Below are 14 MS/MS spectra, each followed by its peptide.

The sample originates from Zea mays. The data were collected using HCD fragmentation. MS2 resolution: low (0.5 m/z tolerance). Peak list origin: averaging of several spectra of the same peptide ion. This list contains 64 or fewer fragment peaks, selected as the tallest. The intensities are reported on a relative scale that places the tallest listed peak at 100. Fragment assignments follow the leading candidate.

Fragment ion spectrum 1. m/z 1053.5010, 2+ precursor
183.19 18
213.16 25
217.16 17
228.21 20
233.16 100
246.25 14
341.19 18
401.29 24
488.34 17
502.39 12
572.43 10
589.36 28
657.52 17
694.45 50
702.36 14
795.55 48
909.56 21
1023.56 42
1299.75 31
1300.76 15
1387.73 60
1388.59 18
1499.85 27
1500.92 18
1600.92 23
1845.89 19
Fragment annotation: 694.45 y6; 795.55 y7; 1023.56 y9; 1299.75 y11; 1499.85 y13; 1600.92 y14; 1845.89 y17; 401.29 b4-18; 488.34 b5-18; 589.36 b6-18; 702.36 b7-18; 233.16 a2; 1300.76 y11 13C; 1500.92 y13 13C
Possible sequences:
* M[+15.9949]ITGSTISEFDLTGDDLFK - 0.90
Formula: C92H144N20O34S; Theoretical neutral mass: 2104.9875 Da; Backbone bonds with an ion: 7 of 18

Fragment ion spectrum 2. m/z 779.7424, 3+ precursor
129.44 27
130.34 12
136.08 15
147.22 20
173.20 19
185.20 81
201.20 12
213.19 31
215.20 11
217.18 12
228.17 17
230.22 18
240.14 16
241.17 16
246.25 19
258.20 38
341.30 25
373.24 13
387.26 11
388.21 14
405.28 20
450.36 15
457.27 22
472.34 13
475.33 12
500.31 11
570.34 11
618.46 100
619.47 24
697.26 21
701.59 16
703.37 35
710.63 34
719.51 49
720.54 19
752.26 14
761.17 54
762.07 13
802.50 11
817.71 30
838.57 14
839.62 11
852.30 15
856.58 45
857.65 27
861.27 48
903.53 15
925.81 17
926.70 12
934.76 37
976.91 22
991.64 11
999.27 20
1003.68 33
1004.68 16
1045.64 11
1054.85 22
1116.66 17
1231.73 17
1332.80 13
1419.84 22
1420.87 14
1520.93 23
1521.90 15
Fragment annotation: 147.22 y1; 246.25 y2; 450.36 y4; 618.46 y6; 719.51 y7; 856.58 y8; 1003.68 y9; 1116.66 y10; 373.24 y10^3; 1231.73 y11; 1332.80 y12; 1419.84 y13; 710.63 y13^2; 1520.93 y14; 761.17 y14^2; 817.71 y15^2; 861.27 y16^2; 934.76 y17^2; 999.27 y18^2; 213.19 b2; 341.30 b3; 228.17 y2-18; 838.57 y8-18; 925.81 y17-18^2; 185.20 a2; 701.59 y13-18^2 or y7-18; 619.47 y6 13C; 720.54 y7 13C; 857.65 y8 13C; 1004.68 y9 13C; 1420.87 y13 13C; 1521.90 y14 13C
Possible sequences:
* LVQEFSLTSTDLFHTPAGFVK - 0.99
Formula: C109H165N25O32; Theoretical neutral mass: 2336.2052 Da; Backbone bonds with an ion: 17 of 20

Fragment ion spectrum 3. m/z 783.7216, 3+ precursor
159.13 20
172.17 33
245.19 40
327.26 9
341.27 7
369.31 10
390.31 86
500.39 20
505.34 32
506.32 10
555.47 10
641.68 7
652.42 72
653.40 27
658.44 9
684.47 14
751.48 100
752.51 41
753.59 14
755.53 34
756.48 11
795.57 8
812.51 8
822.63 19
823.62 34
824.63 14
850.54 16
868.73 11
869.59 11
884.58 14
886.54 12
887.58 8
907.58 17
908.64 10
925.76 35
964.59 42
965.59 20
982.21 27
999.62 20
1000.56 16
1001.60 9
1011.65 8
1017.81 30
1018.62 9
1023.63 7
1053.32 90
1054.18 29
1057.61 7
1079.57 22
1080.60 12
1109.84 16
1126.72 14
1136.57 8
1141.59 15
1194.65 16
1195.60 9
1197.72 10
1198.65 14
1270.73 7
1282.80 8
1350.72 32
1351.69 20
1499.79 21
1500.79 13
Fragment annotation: 390.31 y4; 505.34 y5; 652.42 y6; 751.48 y7; 850.54 y8; 907.58 y9; 964.59 y10; 1079.57 y11; 1194.65 y12; 1350.72 y14; 925.76 y18^2; 982.21 y19^2; 1017.81 y20^2; 1053.32 y21^2; 1109.84 y22^2; 245.19 b2; 500.39 b5; 884.58 b8; 999.62 b9; 1270.73 b12; 1499.79 b15; 369.31 b4-18; 684.47 b13-18^2; 506.32 y5 13C; 653.40 y6 13C; 752.51 y7 13C; 908.64 y9 13C; 965.59 y10 13C; 1000.56 b9 13C; 1080.60 y11 13C; 1195.60 y12 13C; 1351.69 y14 13C; 1500.79 b15 13C
Possible sequences:
* MLAAILRDN[+0.9840]GVDDGGVVFDSGAR - 0.99
Formula: C99H161N29O35S; Theoretical neutral mass: 2348.1431 Da; Backbone bonds with an ion: 16 of 22

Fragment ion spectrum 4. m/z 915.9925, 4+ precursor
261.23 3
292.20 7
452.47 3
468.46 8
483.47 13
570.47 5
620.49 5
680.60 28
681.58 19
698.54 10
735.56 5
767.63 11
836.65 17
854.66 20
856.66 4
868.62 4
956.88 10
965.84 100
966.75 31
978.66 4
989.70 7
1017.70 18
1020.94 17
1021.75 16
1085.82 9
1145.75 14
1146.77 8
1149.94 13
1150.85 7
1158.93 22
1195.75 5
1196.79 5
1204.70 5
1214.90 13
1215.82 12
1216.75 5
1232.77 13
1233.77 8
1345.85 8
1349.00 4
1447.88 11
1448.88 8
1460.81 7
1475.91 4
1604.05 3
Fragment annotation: 698.54 y6; 868.62 y8; 483.47 y9^2; 1195.75 y11; 1447.88 y13; 1158.93 y21^2; 468.46 b4; 680.60 b6; 767.63 b7; 854.66 b8; 1017.70 b9; 1145.75 b10; 1232.77 b11; 1345.85 b12; 1604.05 b14; 856.66 b23^3; 1349.00 b24^2; 452.47 y4-18; 1149.94 y21-18^2; 836.65 b8-18; 989.70 a9; 956.88 b17-18^2 or y18-18^2; 1214.90 b11-18 or y22^2; 1146.77 b10 13C; 1448.88 y13 13C
Possible sequences:
* LRVVLVSSYQSLEEQPTNGIHDTEPAVEVPLLK - 0.90
Formula: C163H266N42O53; Theoretical neutral mass: 3659.9410 Da; Backbone bonds with an ion: 15 of 32

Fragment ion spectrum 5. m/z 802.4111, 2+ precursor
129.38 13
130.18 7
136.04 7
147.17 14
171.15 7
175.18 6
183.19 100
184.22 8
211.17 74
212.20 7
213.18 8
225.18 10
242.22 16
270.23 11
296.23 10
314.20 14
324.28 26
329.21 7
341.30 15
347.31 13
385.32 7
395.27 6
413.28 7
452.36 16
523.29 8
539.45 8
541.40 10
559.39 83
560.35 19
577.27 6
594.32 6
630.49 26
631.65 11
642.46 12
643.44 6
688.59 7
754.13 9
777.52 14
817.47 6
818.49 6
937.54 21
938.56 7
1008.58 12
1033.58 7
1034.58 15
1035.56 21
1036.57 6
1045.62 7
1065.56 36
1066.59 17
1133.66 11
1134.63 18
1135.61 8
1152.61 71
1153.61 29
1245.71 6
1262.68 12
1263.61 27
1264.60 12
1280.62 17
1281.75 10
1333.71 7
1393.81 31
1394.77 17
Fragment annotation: 147.17 y1; 347.31 y3; 559.39 y5; 630.49 y6; 777.52 y7; 937.54 y8; 1008.58 y9; 1065.56 y10; 1152.61 y11; 1280.62 y12; 1393.81 y13; 754.13 y14^2; 211.17 b2; 324.28 b3; 452.36 b4; 539.45 b5; 1045.62 b10; 329.21 y3-18; 541.40 y5-18; 1134.63 y11-18; 1262.68 y12-18; 1263.61 y12-17; 688.59 y13-18^2; 183.19 a2; 296.23 a3; 560.35 y5 13C; 631.65 y6 13C; 938.56 y8 13C; 1066.59 y10 13C; 1153.61 y11 13C; 1264.60 y12-17 13C; 1281.75 y12 13C; 1394.77 y13 13C
Possible sequences:
* PILQSGAC[+57.0215]FAPDTVK - 0.99
Formula: C71H114N18O22S; Theoretical neutral mass: 1602.8076 Da; Backbone bonds with an ion: 12 of 14

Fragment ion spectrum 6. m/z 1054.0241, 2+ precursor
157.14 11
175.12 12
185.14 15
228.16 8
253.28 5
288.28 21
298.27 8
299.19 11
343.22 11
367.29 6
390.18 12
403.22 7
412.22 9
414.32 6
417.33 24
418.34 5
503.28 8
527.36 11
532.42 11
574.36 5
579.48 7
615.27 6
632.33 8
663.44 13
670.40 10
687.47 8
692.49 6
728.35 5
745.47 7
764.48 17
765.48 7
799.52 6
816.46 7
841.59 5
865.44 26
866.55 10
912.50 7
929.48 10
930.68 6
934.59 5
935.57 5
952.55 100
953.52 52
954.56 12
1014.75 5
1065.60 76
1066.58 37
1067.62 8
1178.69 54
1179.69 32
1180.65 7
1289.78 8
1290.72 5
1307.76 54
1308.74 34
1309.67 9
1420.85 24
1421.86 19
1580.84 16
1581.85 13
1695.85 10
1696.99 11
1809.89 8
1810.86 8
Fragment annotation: 175.12 y1; 288.28 y2; 417.33 y3; 532.42 y4; 663.44 y5; 764.48 y6; 865.44 y7; 952.55 y8; 1065.60 y9; 1178.69 y10; 1307.76 y11; 1420.85 y12; 1580.84 y13; 1695.85 y14; 1809.89 y15; 185.14 b2; 298.27 b3; 412.22 b4; 527.36 b5; 687.47 b6; 929.48 b8; 934.59 y8-18; 935.57 y8-17; 1289.78 y11-18; 670.40 b6-17; 912.50 b8-17; 157.14 y1-18 or a2; 418.34 y3 13C; 765.48 y6 13C; 866.55 y7 13C; 930.68 b8 13C; 953.52 y8 13C; 1066.58 y9 13C; 1179.69 y10 13C; 1308.74 y11 13C; 1421.86 y12 13C; 1581.85 y13 13C; 1696.99 y14 13C; 1810.86 y15 13C
Possible sequences:
* LAINDC[+57.0215]LELLSTTMDELR - 0.99
Formula: C88H151N23O32S2; Theoretical neutral mass: 2106.0337 Da; Backbone bonds with an ion: 16 of 17

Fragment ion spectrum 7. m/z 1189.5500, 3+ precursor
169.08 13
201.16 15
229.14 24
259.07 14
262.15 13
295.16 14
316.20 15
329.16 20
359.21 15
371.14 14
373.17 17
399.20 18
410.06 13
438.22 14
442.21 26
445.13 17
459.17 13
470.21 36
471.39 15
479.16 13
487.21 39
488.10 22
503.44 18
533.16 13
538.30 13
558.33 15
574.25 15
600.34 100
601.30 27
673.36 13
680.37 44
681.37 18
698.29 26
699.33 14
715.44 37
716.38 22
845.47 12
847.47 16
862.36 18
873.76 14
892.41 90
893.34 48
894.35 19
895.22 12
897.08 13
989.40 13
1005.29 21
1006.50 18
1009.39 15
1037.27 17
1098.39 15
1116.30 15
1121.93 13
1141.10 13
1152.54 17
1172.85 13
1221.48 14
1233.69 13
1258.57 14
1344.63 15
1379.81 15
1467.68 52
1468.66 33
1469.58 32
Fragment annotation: 262.15 y2; 479.16 y4; 680.37 y7; 892.41 y9; 503.44 y10^2; 1152.54 y11; 1467.68 y14; 1344.63 y25^2; 259.07 b2-17; 373.17 b3-17; 487.21 b4-17; 600.34 b5-17; 715.44 b6-17; 862.36 b7-17; 1009.39 b8-17; 601.30 b5-17 13C; 681.37 y7 13C; 716.38 b6-17 13C; 893.34 y9 13C; 1468.66 y14 13C
Possible sequences:
* QFNNLDFFDISLIDGFNVPMSFLPDGGSGC[+57.0215]SR - 0.90
Formula: C159H232N40O50S2; Theoretical neutral mass: 3565.6282 Da; Backbone bonds with an ion: 8 of 31

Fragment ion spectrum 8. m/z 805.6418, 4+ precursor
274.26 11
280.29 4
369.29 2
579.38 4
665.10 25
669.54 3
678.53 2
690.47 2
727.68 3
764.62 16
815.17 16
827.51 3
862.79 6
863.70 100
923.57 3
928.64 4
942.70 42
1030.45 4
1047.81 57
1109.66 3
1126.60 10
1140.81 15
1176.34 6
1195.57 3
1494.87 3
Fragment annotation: 274.26 y2; 665.10 y12^2; 764.62 y14^2; 815.17 y15^2; 863.70 y16^2; 942.70 y18^2; 1047.81 y20^2; 1140.81 y21^2; 1176.34 y22^2; 862.79 y24^3; 1126.60 b10; 1494.87 b14; 1195.57 a11
Possible sequences:
* LGTFESPHAWPLSAPTAQPEAGRGDDQEVR - 0.90
Formula: C140H211N41O47; Theoretical neutral mass: 3218.5381 Da; Backbone bonds with an ion: 10 of 29

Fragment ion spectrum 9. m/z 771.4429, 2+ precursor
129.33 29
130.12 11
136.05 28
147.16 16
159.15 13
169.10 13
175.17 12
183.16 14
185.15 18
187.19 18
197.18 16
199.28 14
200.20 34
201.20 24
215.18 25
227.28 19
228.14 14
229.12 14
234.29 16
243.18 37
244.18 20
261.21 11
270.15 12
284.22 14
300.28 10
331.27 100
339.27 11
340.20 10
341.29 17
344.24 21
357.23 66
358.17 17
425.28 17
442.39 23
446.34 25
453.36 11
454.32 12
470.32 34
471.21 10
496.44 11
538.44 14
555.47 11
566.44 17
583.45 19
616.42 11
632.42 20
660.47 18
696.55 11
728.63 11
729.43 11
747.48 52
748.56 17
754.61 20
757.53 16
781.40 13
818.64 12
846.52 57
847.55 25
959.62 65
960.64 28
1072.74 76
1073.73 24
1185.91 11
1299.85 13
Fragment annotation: 147.16 y1; 234.29 y2; 331.27 y3; 446.34 y4; 660.47 y6; 747.48 y7; 846.52 y8; 959.62 y9; 1072.74 y10; 1185.91 y11; 1299.85 y12; 243.18 b2; 357.23 b3; 470.32 b4; 583.45 b5; 696.55 b6; 729.43 y7-18; 339.27 b3-18; 453.36 b4-17; 566.44 b5-17; 215.18 a2; 442.39 a4; 555.47 a5; 358.17 b3 13C; 471.21 b4 13C; 748.56 y7 13C; 847.55 y8 13C; 960.64 y9 13C; 1073.73 y10 13C
Possible sequences:
* LENILLVSTIDPSK - 0.99
Formula: C69H120N16O23; Theoretical neutral mass: 1540.8712 Da; Backbone bonds with an ion: 11 of 13

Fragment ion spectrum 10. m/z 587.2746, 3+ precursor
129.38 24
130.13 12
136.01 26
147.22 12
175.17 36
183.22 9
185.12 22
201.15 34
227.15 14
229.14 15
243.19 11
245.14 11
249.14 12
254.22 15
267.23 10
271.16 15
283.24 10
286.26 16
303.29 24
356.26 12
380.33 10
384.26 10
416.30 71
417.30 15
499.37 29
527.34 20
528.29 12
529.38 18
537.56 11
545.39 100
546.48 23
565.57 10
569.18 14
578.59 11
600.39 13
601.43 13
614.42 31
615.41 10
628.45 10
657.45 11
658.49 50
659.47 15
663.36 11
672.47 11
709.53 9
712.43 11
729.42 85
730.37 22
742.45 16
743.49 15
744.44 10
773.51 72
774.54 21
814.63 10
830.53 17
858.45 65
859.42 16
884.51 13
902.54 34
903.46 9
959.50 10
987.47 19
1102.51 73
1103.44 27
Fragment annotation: 175.17 y1; 303.29 y2; 416.30 y3; 545.39 y4; 658.49 y5; 773.51 y6; 902.54 y7; 271.16 b2; 384.26 b3; 499.37 b4; 614.42 b5; 858.45 b7; 987.47 b8; 1102.51 b9; 286.26 y2-17; 527.34 y4-18; 254.22 b2-17; 243.19 a2; 356.26 a3 or b6-18^2; 729.42 b6 or b12^2; 417.30 y3 13C; 546.48 y4 13C; 615.41 b5 13C; 659.47 y5 13C; 774.54 y6 13C; 859.42 b7 13C; 903.46 y7 13C; 1103.44 b9 13C
Possible sequences:
* NRLDDDEEDLELQR - 0.99
Formula: C70H114N22O31; Theoretical neutral mass: 1758.8020 Da; Backbone bonds with an ion: 11 of 13

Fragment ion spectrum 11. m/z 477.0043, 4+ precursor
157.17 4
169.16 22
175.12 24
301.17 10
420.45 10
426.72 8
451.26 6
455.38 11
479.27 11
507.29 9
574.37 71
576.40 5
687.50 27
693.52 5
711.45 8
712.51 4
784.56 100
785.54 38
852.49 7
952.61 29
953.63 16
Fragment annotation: 175.12 y1; 574.37 y4; 687.50 y5; 784.56 y6; 952.61 y8; 852.49 b7; 426.72 b7^2; 157.17 y1-18; 507.29 a4; 711.45 a6; 785.54 y6 13C
Possible sequences:
* LM[+15.9949]HHGFITPAPLHYVR - 0.90
Formula: C89H133N25O20S; Theoretical neutral mass: 1903.9879 Da; Backbone bonds with an ion: 6 of 15

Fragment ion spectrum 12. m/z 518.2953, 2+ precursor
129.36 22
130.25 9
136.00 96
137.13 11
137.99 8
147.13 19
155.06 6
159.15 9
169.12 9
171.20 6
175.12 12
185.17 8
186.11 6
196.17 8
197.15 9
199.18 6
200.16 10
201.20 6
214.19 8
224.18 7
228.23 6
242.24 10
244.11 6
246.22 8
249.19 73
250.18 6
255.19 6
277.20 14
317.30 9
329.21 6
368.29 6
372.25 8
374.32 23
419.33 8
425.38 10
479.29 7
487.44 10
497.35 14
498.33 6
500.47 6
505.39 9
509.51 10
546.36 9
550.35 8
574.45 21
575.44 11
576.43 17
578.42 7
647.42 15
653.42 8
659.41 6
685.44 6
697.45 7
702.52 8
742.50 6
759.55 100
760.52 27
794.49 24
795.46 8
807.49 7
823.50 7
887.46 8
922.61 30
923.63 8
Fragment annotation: 147.13 y1; 246.22 y2; 317.30 y3; 374.32 y4; 487.44 y5; 574.45 y6; 702.52 y7; 759.55 y8; 922.61 y9; 277.20 b2; 228.23 y2-18; 685.44 y7-17; 742.50 y8-17; 249.19 a2; 509.51 parent-18^2; 136.00 Imm-Y; 760.52 y8 13C; 923.63 y9 13C
Possible sequences:
* LYGQSIGAVK - 0.99
Formula: C47H78N12O14; Theoretical neutral mass: 1034.5760 Da; Backbone bonds with an ion: 9 of 9

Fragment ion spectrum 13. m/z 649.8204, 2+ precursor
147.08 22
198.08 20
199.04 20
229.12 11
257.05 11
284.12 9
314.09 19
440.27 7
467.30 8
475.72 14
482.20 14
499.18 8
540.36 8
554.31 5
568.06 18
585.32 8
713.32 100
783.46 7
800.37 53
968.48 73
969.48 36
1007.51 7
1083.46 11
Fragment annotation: 147.08 y1; 713.32 y6; 800.37 y7; 968.48 y9; 1083.46 y10; 499.18 b5; 257.05 y2-18; 783.46 y7-17; 475.72 y9-18^2; 198.08 b2-18; 314.09 b3-17; 482.20 b5-17; 568.06 b6-18; 1007.51 b10-17; 969.48 y9 13C
Possible sequences:
* QSDPASPNQVQK - 0.99
Formula: C53H87N17O21; Theoretical neutral mass: 1297.6262 Da; Backbone bonds with an ion: 5 of 11

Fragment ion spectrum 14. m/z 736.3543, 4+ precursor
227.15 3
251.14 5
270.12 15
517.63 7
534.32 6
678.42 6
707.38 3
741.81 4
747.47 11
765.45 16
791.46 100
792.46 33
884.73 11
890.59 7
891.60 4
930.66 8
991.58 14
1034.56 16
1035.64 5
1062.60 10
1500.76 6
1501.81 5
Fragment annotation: 791.46 y6; 890.59 y7; 991.58 y8; 1062.60 y9; 534.32 b5; 678.42 b7; 765.45 b8; 1034.56 b11; 1500.76 b15; 884.73 b18^2; 747.47 b8-18; 741.81 b15-18^2; 792.46 y6 13C; 891.60 y7 13C; 1035.64 b11 13C; 1501.81 b15 13C
Possible sequences:
* PAHLDGSSPGDFGFDPLGLATVPENFER - 0.90
Formula: C132H192N34O43; Theoretical neutral mass: 2941.3883 Da; Backbone bonds with an ion: 10 of 27